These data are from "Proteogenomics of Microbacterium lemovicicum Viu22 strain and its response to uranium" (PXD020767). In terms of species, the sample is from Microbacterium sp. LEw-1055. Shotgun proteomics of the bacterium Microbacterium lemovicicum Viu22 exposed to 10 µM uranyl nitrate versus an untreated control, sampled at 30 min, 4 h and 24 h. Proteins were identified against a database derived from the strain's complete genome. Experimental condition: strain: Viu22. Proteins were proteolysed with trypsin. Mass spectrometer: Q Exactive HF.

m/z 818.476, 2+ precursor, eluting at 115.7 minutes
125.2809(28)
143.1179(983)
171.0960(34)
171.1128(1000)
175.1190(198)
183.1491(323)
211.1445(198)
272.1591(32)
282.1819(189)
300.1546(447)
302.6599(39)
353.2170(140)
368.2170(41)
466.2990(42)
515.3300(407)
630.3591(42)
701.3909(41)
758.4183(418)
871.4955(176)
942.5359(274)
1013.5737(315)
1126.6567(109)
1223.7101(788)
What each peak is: 175.1190: y1; 515.3300: y5; 630.3591: y6; 701.3909: y7; 758.4183: y8; 871.4955: y9; 942.5359: y10; 1013.5737: y11; 1126.6567: y12; 1223.7101: y13; 171.1128: b2; 300.1546: b3; 143.1179: a2; 272.1591: a3; 183.1491: internal LP-CO; 211.1445: internal LP; 282.1819: internal PIA; 353.2170: internal PIAA; 466.2990: internal PIAAL
Possible identities:
- GLELPIAALGADGALVR [high]
Mods: none; Chemical formula: C73H126N20O22; Calculated monoisotopic mass: 1634.9356 Da; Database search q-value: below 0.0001; Precursor neutral mass: 1634.937 Da; Stretches of unproven order: G1-L2, G13-V16